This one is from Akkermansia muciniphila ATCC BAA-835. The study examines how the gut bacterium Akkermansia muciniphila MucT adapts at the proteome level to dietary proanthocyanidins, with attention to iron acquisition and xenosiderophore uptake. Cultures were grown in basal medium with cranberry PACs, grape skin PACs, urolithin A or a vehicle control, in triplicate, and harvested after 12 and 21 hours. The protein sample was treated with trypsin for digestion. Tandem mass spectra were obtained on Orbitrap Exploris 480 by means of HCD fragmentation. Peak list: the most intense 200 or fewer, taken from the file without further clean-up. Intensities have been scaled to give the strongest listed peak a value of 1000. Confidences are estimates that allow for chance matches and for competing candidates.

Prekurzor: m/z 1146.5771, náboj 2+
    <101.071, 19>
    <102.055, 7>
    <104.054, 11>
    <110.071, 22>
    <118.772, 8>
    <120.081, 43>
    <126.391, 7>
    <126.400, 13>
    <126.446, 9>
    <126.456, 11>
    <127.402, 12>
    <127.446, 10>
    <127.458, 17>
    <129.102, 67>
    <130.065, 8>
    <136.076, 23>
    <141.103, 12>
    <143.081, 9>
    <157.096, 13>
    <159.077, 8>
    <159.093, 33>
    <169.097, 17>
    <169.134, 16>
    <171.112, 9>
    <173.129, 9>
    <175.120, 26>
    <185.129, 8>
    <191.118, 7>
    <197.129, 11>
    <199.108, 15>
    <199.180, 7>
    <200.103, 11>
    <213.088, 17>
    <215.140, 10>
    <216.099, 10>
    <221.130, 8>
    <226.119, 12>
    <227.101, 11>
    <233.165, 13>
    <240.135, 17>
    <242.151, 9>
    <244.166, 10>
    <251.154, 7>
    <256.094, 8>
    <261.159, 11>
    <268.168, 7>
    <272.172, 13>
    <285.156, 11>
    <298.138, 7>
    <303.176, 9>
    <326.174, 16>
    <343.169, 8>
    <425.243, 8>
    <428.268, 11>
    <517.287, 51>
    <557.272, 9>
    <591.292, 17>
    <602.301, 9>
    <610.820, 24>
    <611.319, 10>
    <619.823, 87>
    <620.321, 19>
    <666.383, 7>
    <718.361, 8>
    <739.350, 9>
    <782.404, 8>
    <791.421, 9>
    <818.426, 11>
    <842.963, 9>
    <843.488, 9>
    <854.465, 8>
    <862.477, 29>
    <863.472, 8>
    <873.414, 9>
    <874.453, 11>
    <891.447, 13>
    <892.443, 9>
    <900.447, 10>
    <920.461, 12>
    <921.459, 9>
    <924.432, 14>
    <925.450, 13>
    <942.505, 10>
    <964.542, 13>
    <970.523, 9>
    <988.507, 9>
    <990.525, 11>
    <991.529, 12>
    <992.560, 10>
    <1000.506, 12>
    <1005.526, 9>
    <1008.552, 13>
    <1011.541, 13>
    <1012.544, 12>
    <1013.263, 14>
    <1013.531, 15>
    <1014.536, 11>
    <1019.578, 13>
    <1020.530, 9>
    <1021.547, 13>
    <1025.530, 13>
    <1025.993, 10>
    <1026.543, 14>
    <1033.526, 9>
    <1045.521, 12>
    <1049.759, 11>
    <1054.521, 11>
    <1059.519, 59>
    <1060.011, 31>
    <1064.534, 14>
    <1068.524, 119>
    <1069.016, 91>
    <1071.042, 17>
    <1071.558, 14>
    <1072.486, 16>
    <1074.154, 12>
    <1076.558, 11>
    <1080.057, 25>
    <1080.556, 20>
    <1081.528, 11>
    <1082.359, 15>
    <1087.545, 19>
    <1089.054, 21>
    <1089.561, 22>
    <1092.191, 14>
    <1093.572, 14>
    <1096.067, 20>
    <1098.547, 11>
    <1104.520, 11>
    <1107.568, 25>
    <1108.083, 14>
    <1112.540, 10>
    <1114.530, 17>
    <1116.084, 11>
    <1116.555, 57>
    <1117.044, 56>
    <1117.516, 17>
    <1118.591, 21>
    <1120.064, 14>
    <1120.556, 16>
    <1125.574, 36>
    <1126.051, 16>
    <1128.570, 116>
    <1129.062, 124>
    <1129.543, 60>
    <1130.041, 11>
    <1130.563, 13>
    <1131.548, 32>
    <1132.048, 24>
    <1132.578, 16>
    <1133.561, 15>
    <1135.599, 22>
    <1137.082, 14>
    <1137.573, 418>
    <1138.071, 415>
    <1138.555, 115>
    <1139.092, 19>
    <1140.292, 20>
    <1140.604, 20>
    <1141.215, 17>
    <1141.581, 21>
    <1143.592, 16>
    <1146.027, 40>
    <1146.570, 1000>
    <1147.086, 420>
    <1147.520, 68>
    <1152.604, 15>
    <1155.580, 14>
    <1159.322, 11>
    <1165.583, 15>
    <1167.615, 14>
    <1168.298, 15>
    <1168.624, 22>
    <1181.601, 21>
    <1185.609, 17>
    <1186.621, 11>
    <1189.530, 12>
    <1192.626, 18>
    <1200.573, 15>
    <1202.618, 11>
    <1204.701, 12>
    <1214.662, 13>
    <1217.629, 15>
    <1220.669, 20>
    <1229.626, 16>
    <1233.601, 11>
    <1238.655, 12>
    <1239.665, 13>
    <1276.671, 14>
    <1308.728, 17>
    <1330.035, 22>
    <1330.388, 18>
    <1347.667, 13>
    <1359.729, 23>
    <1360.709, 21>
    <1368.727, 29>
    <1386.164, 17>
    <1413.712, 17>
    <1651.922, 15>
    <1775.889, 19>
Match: DYTIFSLVDGRVFFDREGR - very likely, 90%
Modifications: none | Chemical formula: C104H154N28O31 | Calculated monoisotopic mass: 2291.1335 Da | Error: +2.7 ppm | Bond coverage: 6 of 18 | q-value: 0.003 | Protein: Large ribosomal subunit protein bL27 (rpmA, B2UNV3) | Species: Akkermansia muciniphila | Observed mass: 2291.140 Da | Order taken from the database: Y2-D9, V12-D15, R16-G18
Fragment ions: 102.055 (imm(E)), 120.081 (imm(F)), 136.076 (imm(Y)), 175.120 (y1), 343.169 (y3-H2O), 517.287 (y4), 610.820 (y10-H2O++), 611.319 (y10-H2O++ iso1), 619.823 (y10++), 620.321 (y10++ iso1), 718.361 (y12-NH3++), 818.426 (y14-NH3++), 891.447 (y15-H2O++), 1025.530 (y8), 1054.521 (b9), 1059.519 (b18++), 1060.011 (b18++ iso1), 1080.057 (y18-H2O++), 1080.556 (y18-H2O++ iso1), 1089.054 (y18++), 1089.561 (y18++ iso1), 1137.573 (parent-H2O++), 1138.071 (parent-H2O++ iso1), 1146.570 (parent++), 1181.601 (y9), 1238.655 (y10), 1239.665 (y10 iso1), 1775.889 (b15)